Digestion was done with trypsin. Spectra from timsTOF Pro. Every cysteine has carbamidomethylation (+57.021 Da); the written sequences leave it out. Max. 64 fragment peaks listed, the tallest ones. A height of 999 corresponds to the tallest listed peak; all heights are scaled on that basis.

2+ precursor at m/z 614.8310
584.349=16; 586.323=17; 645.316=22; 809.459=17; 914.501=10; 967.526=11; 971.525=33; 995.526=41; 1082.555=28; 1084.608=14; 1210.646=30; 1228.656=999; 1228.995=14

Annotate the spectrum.
584.349 b6, 586.323 y11²⁺, 645.316 y6, 809.459 b8, 914.501 y8, 967.526 a10, 971.525 y9, 995.526 b10, 1082.555 b11, 1084.608 y10, 1228.656 precursor

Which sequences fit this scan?
GSLGLRPQGESK, 99%

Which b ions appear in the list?
b6, b8, b10 and b11.

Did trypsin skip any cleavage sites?
Missed cleavages: none.

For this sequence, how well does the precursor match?
Calculated m/z 614.8359 implies an error of -7.9 ppm.

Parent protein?
Non-heme halogenase (PDIGIT_LOCUS13718, A0A9W4UPH7), residues 516 to 527.